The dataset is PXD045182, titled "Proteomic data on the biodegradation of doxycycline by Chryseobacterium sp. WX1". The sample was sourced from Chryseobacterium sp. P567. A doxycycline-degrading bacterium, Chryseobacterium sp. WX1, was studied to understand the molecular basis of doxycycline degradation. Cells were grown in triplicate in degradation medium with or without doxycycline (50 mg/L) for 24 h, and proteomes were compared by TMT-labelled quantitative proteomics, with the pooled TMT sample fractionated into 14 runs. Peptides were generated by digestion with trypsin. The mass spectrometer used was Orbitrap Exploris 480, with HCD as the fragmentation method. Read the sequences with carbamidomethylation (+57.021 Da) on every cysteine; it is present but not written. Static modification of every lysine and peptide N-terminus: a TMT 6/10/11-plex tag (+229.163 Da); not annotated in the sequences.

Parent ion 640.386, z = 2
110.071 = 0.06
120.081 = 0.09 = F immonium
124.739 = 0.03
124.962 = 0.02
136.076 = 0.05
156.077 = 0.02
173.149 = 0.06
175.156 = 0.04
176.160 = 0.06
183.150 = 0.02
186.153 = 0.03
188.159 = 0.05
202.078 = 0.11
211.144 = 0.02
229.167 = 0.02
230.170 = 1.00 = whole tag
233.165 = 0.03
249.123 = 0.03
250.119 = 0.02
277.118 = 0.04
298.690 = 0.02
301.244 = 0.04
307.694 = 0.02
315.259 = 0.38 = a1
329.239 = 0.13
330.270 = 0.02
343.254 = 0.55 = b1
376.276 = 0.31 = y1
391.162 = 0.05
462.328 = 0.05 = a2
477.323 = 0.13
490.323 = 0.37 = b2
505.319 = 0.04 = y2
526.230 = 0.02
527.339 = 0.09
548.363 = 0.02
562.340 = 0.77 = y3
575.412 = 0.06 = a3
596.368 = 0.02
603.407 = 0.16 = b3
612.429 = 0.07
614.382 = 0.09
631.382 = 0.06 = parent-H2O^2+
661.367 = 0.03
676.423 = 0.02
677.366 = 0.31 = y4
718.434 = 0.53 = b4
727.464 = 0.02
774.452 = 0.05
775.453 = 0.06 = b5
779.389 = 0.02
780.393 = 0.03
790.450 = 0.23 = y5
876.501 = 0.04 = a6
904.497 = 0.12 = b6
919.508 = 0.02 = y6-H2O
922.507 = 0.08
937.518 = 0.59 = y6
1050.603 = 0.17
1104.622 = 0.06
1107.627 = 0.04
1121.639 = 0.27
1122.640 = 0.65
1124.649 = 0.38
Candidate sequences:
* LFIDGEK 0.50
* IFIDGEK 0.50
Mass alone cannot separate the I and L versions.